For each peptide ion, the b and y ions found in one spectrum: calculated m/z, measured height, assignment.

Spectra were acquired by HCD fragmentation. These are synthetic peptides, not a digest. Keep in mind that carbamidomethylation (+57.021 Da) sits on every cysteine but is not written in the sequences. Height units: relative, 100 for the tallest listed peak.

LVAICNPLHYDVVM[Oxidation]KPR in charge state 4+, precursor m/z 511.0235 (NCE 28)
175.119; 1 "y1" / 213.160; 26 "b2" / 272.172; 3 "y2"
274.155; 2 "y4^2" / 284.197; 6 "b3" / 323.689; 3 "y5^2"
373.223; 7 "y6^2" / 400.267; 3 "y3" / 495.594; 1 "y12^3"
512.268; 3 "y8^2" / 547.302; 6 "y4" / 548.938; 23 "y13^3"
580.798; 10 "y9^2" / 586.632; 15 "y14^3" / 610.311; 29 "y15^3"
637.340; 4 "y10^2" / 643.334; 8 "y16^3" / 646.370; 4 "y5"
685.866; 39 "y11^2" / 742.888; 26 "y12^2" / 745.439; 3 "y6"
822.903; 100 "y13^2" / 860.466; 4 "y7" / 879.445; 8 "y14^2"
914.964; 4 "y15^2" / 1023.529; 5 "y8" / 1160.588; 3 "y9"

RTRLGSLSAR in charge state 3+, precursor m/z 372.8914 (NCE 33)
175.119; 65 "y1" / 207.632; 23 "b3^2" / 223.640; 2 "y4^2"
246.156; 16 "y2" / 258.156; 8 "b2" / 292.685; 4 "b5^2"
333.188; 100 "y3" / 336.201; 13 "b6^2" / 352.208; 2 "y7^2"
392.743; 14 "b7^2" / 414.257; 6 "b3" / 430.259; 11 "y8^2"
436.259; 44 "b8^2" / 446.272; 40 "y4" / 471.778; 26 "b9^2"
480.783; 83 "y9^2" / 533.304; 30 "y5" / 584.363; 4 "b5"
590.326; 46 "y6" / 703.410; 17 "y7" / 784.479; 2 "b7"

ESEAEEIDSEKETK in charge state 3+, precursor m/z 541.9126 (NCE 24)
147.113; 1 "y1" / 217.082; 6 "b2" / 248.160; 10 "y2"
361.190; 5 "y6^2" / 418.703; 18 "y7^2" / 475.245; 30 "y8^2"
505.298; 2 "y4" / 539.767; 73 "y9^2" / 604.288; 95 "y10^2"
639.807; 100 "y11^2" / 704.328; 31 "y12^2" / 721.373; 3 "y6"
747.844; 11 "y13^2" / 836.400; 7 "y7" / 949.484; 3 "y8"
1078.526; 2 "y9"